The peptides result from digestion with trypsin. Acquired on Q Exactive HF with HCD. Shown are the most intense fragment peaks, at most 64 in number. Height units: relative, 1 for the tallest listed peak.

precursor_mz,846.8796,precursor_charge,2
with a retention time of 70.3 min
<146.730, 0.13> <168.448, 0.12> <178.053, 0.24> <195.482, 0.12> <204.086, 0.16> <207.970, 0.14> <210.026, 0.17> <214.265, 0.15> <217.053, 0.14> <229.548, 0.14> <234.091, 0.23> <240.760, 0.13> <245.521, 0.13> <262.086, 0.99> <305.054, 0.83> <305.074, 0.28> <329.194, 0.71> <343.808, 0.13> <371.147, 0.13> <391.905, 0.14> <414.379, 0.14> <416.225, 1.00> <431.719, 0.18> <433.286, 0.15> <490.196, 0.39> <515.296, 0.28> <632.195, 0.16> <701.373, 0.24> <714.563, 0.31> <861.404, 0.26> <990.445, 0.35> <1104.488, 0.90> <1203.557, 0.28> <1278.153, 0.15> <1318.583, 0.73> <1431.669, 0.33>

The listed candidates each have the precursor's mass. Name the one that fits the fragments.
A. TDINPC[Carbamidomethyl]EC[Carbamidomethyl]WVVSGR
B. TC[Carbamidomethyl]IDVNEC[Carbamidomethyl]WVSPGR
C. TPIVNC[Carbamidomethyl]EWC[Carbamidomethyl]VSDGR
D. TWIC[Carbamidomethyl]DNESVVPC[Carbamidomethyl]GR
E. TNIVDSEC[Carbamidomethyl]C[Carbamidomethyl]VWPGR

The answer is B.

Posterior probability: 99%
Peak identities: 329.194 -> y3, 416.225 -> y4, 515.296 -> y5, 701.373 -> y6, 861.404 -> y7, 990.445 -> y8, 1104.488 -> y9, 1203.557 -> y10, 1318.583 -> y11, 1431.669 -> y12, 262.086 -> b2, 490.196 -> b4, 234.091 -> a2